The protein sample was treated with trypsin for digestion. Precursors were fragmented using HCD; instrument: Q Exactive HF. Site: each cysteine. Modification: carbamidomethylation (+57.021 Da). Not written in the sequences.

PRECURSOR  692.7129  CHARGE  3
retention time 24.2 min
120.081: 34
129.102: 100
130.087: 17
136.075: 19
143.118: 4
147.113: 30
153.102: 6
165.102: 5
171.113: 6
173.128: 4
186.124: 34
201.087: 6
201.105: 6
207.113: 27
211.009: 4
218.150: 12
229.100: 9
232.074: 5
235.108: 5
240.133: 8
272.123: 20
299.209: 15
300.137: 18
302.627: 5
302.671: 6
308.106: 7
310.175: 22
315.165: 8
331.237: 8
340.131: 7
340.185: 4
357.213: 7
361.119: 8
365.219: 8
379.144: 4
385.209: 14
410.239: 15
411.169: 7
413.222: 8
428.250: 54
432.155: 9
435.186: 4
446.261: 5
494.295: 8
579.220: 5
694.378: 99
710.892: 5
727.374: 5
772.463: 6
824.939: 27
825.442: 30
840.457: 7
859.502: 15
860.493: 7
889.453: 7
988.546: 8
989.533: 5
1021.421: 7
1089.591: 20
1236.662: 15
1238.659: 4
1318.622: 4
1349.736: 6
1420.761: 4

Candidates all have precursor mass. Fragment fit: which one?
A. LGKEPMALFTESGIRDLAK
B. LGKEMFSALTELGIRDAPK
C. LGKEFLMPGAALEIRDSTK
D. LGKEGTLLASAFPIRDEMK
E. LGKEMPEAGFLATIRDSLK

A: LGKEPMALFTESGIRDLAK. Looking at matched b and y ions, we get 19 for A, 6 for B, 6 for C, 6 for D and 8 for E.

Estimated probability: 0.99
Peaks accounted for:
- 120.081: F immonium
- 129.102: y_1-H2O
- 130.087: y_1-NH3
- 143.118: a_2
- 147.113: y_1
- 153.102: b_2-H2O
- 171.113: b_2
- 218.150: y_2
- 299.209: b_3
- 300.137: int PMA
- 315.165: int GKE
- 331.237: y_3
- 410.239: b_4-H2O
- 413.222: int PMAL
- 428.250: b_4
- 446.261: y_4
- 710.892: y_13²⁺
- 727.374: b_7
- 772.463: y_7
- 824.939: y_15²⁺
- 825.442: y_15²⁺ M+1
- 840.457: b_8
- 859.502: y_8
- 889.453: y_16²⁺
- 988.546: y_9
- 1089.591: y_10
- 1236.662: y_11
- 1349.736: y_12
- 1420.761: y_13